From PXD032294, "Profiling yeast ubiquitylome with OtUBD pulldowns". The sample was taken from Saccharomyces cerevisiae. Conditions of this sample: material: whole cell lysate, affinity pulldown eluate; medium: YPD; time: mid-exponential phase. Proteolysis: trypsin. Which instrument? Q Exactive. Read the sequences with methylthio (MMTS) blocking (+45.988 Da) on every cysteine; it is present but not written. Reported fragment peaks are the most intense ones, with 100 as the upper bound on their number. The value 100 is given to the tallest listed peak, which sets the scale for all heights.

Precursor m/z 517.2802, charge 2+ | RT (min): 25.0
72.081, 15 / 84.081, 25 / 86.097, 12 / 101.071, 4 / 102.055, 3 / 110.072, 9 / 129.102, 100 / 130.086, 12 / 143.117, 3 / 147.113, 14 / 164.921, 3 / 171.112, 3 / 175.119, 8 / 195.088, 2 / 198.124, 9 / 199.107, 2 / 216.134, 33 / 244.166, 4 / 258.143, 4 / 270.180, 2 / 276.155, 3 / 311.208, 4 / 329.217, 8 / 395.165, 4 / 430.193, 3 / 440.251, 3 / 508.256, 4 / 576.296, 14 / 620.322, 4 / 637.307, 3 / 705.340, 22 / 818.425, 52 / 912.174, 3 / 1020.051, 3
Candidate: SKIESNVEK (98%)
Molecular formula: C43H76N12O17
Explained intensity: 85%
Bond coverage: 5 of 8
Order taken from the database: S1-K2, S5-V7
Fragment assignments:
72.081: imm. V
84.081: imm. K-NH3
86.097: imm. L/I
102.055: imm. E
129.102: y1-H2O
130.086: y1-NH3
147.113: y1
198.124: b2-H2O
199.107: b2-NH3
216.134: b2
258.143: y2-H2O
276.155: y2
311.208: b3-H2O
329.217: b3
430.193: internal ESNV
440.251: b4-H2O
576.296: y5
705.340: y6
818.425: y7